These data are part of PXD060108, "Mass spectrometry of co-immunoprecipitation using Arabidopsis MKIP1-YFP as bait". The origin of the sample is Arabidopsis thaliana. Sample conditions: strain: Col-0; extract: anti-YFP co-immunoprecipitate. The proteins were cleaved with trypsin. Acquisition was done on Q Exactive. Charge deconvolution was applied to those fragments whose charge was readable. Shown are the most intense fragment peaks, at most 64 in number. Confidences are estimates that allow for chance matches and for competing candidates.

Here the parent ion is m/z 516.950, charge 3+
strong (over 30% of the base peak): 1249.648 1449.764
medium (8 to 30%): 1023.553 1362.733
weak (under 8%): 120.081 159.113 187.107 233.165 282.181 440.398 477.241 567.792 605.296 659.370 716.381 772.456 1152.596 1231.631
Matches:
  VSLPEGLLLQSQSR and a sodium ion in place of a proton (+21.982 Da), position not fixed by the fragments (prob. 40%)
  none of these (prob. 60%)
Labelled peaks: a2 159.11 | b2 187.11 | b3-H2O 282.18 | y4 477.24 | y10-H2O++ 567.79 | y13-H2O++ 716.38 | y10 1152.60 | y11-H2O 1231.63 | y11 1249.65 | y12 1362.73 | y13 1449.76